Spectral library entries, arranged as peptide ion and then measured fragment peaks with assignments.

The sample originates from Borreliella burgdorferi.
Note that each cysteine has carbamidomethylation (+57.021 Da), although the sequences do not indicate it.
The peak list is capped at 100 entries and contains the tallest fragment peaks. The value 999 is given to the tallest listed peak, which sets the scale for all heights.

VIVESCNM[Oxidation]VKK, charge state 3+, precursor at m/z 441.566
101.071;25
102.055;96 "Imm-E"
110.072;72
120.081;87
129.102;450 "y1-H2O"
130.086;136 "y1-NH3"
133.043;30 "Imm-C(cam)"
136.076;116
141.102;21
143.118;54
147.113;213 "y1"
171.076;35
175.119;65
178.213;30
181.062;22
183.113;49
183.150;25
185.165;999 "a2"
189.087;38 "internal ES-CO"
197.129;42
199.071;47 "internal ES-H2O"
200.140;133
201.124;433 "internal VE-CO"
213.160;296 "b2"
215.139;29
217.082;35 "internal ES"
226.119;32
228.134;35
229.119;258 "internal VE"
229.130;22
233.166;56
240.134;24
244.166;31
248.070;29 "internal SC"
257.198;25 "y2-H2O"
261.160;23 "y4++"
268.131;22
275.208;110 "y2"
288.204;95
316.150;27 "internal VES"
327.204;34
327.673;21
337.150;25
337.198;22
341.093;22
355.199;21
374.276;36 "y3"
379.199;135
383.216;43
398.169;22
398.198;39 "y6++"
403.230;33
403.887;23
409.230;40
409.714;94
424.186;31
424.220;22
424.999;26
425.217;38
432.222;21
443.272;29
445.150;36
457.314;29 "y4-CH4SO"
465.230;111
474.235;60 "y8-CH4SO++"
488.331;32
497.230;209 "y8-H2O++"
506.236;126 "y8++"
507.274;26
509.150;50 "internal SCNM[Oxidation]"
515.261;27
521.313;25 "y4"
523.770;139 "y9-CH4SO++"
544.219;26
555.769;146 "y9++"
565.817;26
566.295;41
571.357;30 "y5-CH4SO"
590.342;76
608.220;26
612.313;26 "y10++"
615.352;28
620.182;57
635.355;93 "y5"
654.341;102
673.261;20
679.400;38
688.295;25
731.388;63 "y6-CH4SO"
743.923;21
754.322;25
770.392;28
795.387;96 "y6"
818.421;383 "y7-CH4SO"
882.419;439 "y7"
929.452;34
947.463;185 "y8-CH4SO"
993.452;62 "y8-H2O"
1011.462;300 "y8"
1110.526;27 "y9"
Probability correct: 0.99